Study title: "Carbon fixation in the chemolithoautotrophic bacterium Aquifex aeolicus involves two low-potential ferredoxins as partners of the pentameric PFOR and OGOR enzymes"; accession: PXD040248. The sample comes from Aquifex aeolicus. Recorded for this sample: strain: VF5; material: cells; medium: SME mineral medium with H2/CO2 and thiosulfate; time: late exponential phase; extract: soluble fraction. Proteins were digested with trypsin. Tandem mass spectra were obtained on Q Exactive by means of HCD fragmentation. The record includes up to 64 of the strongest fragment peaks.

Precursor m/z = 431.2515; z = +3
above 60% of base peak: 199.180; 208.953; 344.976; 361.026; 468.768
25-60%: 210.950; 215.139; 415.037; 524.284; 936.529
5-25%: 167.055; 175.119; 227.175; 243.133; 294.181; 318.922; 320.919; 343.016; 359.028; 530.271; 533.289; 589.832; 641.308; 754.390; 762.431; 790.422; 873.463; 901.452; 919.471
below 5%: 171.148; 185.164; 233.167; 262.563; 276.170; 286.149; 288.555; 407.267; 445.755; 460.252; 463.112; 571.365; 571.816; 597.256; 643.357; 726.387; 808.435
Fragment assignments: 199.180 -> a2+; 227.175 -> b2+; 276.170 -> y2-H2O+; 294.181 -> y2+; 407.267 -> y3+; 460.252 -> y7-NH3++; 468.768 -> y7++; 524.284 -> y8-H2O++; 530.271 -> EPFR internal; 533.289 -> y8++; 589.832 -> y9++; 643.357 -> PFREL internal; 790.422 -> PFRELF internal; 936.529 -> y7+
Interpretation: LLEPFRELFK
Confidence: 99%
Other candidates: n/a
Modified residues: none
Monoisotopic mass: 1290.7336 Da
Precursor error: -0.7 ppm
Explained intensity: 37%
Cleavages seen: 5 of 9
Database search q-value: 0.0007
Protein: GMP synthase [glutamine-hydrolyzing] (guaA, O66601)
Protein positions: 357-366
Species: Aquifex aeolicus
Observed mass: 1290.733 Da
Residues the ladder does not order: P4-E7, F9-K10